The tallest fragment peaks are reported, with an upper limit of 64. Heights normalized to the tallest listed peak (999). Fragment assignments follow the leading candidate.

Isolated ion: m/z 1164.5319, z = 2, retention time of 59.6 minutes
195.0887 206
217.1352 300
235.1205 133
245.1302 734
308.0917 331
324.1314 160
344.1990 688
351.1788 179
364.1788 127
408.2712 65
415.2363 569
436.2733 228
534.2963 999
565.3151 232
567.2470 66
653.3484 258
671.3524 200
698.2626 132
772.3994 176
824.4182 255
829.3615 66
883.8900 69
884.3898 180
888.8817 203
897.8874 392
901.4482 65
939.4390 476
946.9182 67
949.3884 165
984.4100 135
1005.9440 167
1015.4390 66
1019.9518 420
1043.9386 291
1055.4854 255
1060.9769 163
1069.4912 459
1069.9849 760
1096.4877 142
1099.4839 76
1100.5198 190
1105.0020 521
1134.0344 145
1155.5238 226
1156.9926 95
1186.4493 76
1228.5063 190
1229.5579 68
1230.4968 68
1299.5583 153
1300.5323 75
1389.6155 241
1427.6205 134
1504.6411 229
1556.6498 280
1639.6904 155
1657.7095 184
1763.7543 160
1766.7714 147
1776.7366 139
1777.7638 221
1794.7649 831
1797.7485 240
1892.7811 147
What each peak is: {"195.0887": "internal-GH", "217.1352": "internal-PF-CO", "235.1205": "internal-HP", "245.1302": "internal-PF", "324.1314": "internal-GHE", "344.1990": "internal-PFV", "415.2363": "internal-PFVA", "436.2733": "b4", "534.2963": "y5", "565.3151": "b5", "653.3484": "y6-H2O", "671.3524": "y6", "772.3994": "y7", "824.4182": "b7", "829.3615": "b14^2", "888.8817": "b15-H2O^2", "897.8874": "b15^2", "901.4482": "y8", "939.4390": "b8", "946.9182": "y16^2", "1015.4390": "y17^2", "1019.9518": "b17^2", "1043.9386": "y18^2", "1060.9769": "b18-NH3^2", "1069.4912": "b18^2", "1069.9849": "b18^2 isotope", "1096.4877": "b19-NH3^2", "1099.4839": "b9", "1100.5198": "y10", "1105.0020": "b19^2", "1155.5238": "parent-H2O^2", "1228.5063": "b10", "1229.5579": "y11", "1299.5583": "b11", "1389.6155": "y12", "1427.6205": "b12", "1504.6411": "y13", "1556.6498": "b13", "1639.6904": "b14-H2O", "1657.7095": "b14", "1763.7543": "y15", "1766.7714": "a15", "1776.7366": "b15-H2O", "1777.7638": "b15-NH3", "1794.7649": "b15", "1892.7811": "y16"}
Proposed peptides:
* IKGHEC[+57.0215]VDC[+57.0215]EAQETHPFVAT (confidence 99%)
Chemical formula: C98H150N28O34S2 | Error: +7.8 ppm | Explained intensity: 83% | Cleavages seen: 16 of 19 | Order taken from the database: I1-K2, C6-V7, P16-F17

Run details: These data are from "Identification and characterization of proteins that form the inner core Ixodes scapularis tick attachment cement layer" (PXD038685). Organisms in this study: Ixodes scapularis and Oryctolagus cuniculus. Experimental condition: extract: urea protein extract, trypsin digest. Protein cleavage by trypsin. Source instrument: Q Exactive HF.